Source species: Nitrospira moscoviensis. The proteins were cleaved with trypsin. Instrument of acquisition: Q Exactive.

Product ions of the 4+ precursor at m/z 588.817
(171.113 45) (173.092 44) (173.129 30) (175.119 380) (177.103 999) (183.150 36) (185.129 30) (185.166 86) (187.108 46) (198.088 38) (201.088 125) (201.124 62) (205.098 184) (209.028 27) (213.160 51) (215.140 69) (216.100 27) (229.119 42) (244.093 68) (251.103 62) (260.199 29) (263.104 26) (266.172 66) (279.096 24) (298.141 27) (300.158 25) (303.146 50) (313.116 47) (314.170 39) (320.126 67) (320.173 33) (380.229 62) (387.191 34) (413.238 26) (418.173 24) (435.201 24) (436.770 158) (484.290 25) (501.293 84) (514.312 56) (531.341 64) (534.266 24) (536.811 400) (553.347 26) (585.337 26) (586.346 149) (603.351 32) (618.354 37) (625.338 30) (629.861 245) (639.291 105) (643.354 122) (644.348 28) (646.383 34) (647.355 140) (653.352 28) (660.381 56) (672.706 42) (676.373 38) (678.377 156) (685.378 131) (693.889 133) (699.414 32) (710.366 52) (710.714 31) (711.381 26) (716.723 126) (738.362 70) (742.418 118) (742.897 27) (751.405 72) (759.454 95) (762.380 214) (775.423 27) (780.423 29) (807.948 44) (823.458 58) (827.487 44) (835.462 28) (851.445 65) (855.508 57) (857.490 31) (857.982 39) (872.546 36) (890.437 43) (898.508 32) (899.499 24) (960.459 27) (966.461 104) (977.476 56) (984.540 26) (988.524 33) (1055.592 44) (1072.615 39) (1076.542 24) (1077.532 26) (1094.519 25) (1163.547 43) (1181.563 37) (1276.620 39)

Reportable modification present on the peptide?
No, nothing to report.

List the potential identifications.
{"GFDYRVLDQSVAEIVETVRR": "99%"}

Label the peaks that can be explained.
a(2) = 177.103; y(9)²⁺ = 536.811; y(1) = 175.119; y(11)²⁺ = 629.861; b(2) = 205.098; y(7)²⁺ = 436.770; y(17)³⁺ = 678.377; y(10)²⁺ = 586.346; y(12)²⁺ = 693.889; y(12)-NH3²⁺ = 685.378; y(18)³⁺ = 716.723; internal-AE = 201.088; y(5)-NH3 = 643.354; y(6)-NH3 = 742.418; b(5) = 639.291; b(8) = 966.461; y(6) = 759.454; internal-VL-CO = 185.166; y(8)²⁺ = 501.293; y(13)²⁺ = 751.405; b(6) = 738.362; internal-DQ = 244.093; b(3) = 320.126; y(4)²⁺ = 266.172; b(7) = 851.445; y(4) = 531.341; internal-TV = 201.124; y(6)²⁺ = 380.229; internal-DY-CO = 251.103; y(7)-NH3 = 855.508; y(5) = 660.381; y(4)-NH3 = 514.312; a(6) = 710.366; internal-VL = 213.160; internal-SV = 187.108; internal-VA = 171.113; y(14)²⁺ = 807.948; internal-AE-CO = 173.092; y(9)-NH3 = 1055.592; b(10)-H2O = 1163.547; internal-LD = 229.119; y(9) = 1072.615; internal-AEI = 314.170; internal-QS-H2O = 198.088; b(10) = 1181.563; y(7) = 872.546; internal-SVAE = 387.191; internal-YR = 320.173; y(15)²⁺ = 857.490; internal-TV-CO = 173.129; y(13)-NH3²⁺ = 742.897; internal-QS = 216.100; internal-FD = 263.104; y(8)-NH3 = 984.540; internal-RVLD = 484.290; b(9) = 1094.519; internal-VAE = 300.158; internal-DY = 279.096; internal-DYRV = 534.266; internal-DYR = 435.201

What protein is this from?
Small ribosomal subunit protein uS10 (rpsJ, A0A0K2G9K4), residues 13 to 32.